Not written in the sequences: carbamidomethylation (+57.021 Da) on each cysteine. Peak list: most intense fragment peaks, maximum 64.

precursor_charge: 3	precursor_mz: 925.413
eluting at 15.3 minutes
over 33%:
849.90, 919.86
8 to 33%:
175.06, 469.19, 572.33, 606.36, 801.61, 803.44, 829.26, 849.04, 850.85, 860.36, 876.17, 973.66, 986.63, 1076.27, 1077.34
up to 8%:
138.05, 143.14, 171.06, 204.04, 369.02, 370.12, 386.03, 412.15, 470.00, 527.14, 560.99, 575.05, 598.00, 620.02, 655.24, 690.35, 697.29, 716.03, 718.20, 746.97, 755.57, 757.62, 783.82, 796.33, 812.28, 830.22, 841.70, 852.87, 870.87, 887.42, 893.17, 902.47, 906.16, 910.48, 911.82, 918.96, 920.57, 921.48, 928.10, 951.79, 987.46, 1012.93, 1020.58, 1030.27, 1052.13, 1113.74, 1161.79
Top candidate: NDRWQEPERPAGFDGSEGGQSAGGNR, probability 90%
Modified residues: none | Elemental formula: C113H168N40O43 | Calculated mass: 2773.2189 Da | Bond coverage: 8 of 25 | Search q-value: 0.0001 | Precursor neutral mass: 2773.217 Da
Fragment assignments:
175.06 y1
572.33 b4
606.36 b9^2+
803.44 y9
812.28 b6-NH3
829.26 b6
830.22 b6 isotope
849.04 y24^3+
849.90 b14^2+
860.36 y18^2+
973.66 y20^2+
986.63 b17^2+
1076.27 y12
1077.34 y12 isotope

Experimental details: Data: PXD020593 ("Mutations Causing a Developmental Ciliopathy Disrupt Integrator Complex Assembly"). The study's record names Drosophila melanogaster and Homo sapiens. Sample conditions: strain: S2. Enzyme: trypsin. Acquisition was done on Orbitrap Fusion. Low-resolution MS/MS; allow 0.5 m/z on fragment masses.